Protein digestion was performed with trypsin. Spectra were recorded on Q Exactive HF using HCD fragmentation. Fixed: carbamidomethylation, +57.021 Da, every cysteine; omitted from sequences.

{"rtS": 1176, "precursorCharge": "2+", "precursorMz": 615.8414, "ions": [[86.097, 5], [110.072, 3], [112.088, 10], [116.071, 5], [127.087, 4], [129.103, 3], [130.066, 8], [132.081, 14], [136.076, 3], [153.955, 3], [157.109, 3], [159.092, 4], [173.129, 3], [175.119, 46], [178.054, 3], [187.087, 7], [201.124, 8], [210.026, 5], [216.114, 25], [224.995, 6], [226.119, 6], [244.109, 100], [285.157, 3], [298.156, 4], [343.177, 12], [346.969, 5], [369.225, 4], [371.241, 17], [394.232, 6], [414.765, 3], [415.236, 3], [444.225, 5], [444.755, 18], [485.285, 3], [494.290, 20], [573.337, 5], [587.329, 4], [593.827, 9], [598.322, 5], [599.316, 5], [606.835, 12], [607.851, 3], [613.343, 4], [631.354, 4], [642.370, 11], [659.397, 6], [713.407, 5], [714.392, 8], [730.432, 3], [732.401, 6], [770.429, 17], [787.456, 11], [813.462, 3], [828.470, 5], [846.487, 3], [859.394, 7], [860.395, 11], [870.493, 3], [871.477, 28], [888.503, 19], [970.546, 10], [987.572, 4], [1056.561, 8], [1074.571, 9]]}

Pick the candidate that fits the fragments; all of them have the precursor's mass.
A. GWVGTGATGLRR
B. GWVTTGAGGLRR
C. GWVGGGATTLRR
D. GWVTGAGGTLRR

Option D.

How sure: firm, 99%
Ion assignments:
* 86.097 = immonium L/I
* 112.088 = immonium R-NH3
* 157.109 = y1-H2O
* 159.092 = immonium W
* 173.129 = int VT-CO
* 175.119 = y1
* 201.124 = int VT
* 216.114 = a2
* 244.109 = b2
* 343.177 = b3
* 371.241 = int TLR
* 394.232 = y8++
* 444.225 = b4
* 444.755 = y9++
* 485.285 = y10-H2O++
* 494.290 = y10++
* 587.329 = y11++
* 606.835 = prec-H2O++
* 642.370 = y6-NH3
* 659.397 = y6
* 713.407 = y7-NH3
* 730.432 = y7
* 770.429 = y8-NH3
* 787.456 = y8
* 870.493 = y9-H2O
* 871.477 = y9-NH3
* 888.503 = y9
* 970.546 = y10-NH3
* 987.572 = y10
* 1056.561 = b11